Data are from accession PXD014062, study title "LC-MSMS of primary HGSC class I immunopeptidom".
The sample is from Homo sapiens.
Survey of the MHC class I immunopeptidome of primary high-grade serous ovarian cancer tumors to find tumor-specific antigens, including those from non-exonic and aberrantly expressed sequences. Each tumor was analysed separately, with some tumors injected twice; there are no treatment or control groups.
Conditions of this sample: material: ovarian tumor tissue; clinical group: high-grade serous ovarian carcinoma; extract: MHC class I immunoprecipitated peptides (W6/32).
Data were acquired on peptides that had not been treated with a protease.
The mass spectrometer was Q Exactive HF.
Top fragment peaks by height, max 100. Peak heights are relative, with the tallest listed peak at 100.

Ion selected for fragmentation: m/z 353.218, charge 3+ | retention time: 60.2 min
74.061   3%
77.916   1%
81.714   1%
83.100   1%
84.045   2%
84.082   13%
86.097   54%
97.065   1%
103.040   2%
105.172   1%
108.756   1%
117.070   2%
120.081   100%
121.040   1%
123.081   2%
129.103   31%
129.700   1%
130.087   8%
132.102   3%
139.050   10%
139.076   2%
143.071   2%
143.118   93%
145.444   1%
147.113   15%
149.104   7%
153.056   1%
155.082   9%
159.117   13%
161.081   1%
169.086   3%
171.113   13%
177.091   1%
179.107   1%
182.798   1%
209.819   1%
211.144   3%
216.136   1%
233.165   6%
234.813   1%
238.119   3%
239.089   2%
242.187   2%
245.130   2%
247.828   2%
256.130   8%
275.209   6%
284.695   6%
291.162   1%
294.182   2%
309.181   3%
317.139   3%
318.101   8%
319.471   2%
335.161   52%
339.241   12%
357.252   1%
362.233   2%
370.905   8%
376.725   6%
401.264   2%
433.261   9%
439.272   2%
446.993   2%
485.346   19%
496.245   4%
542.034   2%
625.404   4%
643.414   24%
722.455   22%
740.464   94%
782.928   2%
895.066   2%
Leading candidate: GIFPGTPLKK
Assignment confidence: near certain, 99%
Modified residues: none
Elemental formula: C51H84N12O12
Monoisotopic mass: 1056.6332 Da
Explained intensity: 74%
Protein: Proline and serine-rich protein 1 (PROSER1, Q86XN7)
Residues: 157-166
Organism: Homo sapiens
Observed mass: 1056.632 Da
Annotation: 147.113 -> y1 | 74.061 -> y1++ | 275.209 -> y2 | 485.346 -> y4 | 643.414 -> y6 | 740.464 -> y7 | 171.113 -> b2 | 129.103 -> y1-H2O | 130.087 -> y1-NH3 | 284.695 -> y5-H2O++ | 625.404 -> y6-H2O | 722.455 -> y7-H2O | 143.118 -> a2 | 155.082 -> int(PG) | 211.144 -> int(PL) | 238.119 -> int(PGT-H2O) | 242.187 -> int(LK) | 245.130 -> int(FP) | 256.130 -> int(PGT) | 339.241 -> int(PLK) | 84.082 -> K-NH3 immonium | 86.097 -> L/I immonium | 120.081 -> F immonium